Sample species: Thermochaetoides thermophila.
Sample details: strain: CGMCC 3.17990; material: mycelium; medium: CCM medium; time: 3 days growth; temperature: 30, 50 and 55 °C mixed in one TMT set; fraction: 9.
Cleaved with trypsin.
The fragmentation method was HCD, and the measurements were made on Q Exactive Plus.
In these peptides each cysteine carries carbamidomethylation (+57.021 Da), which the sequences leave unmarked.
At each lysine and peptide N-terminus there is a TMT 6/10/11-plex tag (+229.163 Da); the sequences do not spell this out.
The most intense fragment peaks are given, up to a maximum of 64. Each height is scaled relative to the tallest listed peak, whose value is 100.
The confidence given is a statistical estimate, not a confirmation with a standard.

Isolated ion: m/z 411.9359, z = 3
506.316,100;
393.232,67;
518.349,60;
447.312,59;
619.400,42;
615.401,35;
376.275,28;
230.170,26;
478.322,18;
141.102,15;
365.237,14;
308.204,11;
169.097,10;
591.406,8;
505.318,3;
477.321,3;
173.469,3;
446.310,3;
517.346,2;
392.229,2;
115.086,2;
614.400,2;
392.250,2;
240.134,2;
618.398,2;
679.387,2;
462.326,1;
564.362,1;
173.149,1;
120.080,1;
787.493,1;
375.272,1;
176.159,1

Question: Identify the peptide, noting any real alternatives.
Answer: YLIPAAK, 99%

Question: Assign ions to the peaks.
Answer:
141.102	int(PA-CO)
169.097	int(PA)
230.170	whole tag
240.134	int(PAA)
308.204	y4 2+
365.237	a1
376.275	y1
393.232	b1
447.312	y2
478.322	a2
506.316	b2
518.349	y3
591.406	a3
615.401	y4
619.400	b3
787.493	b5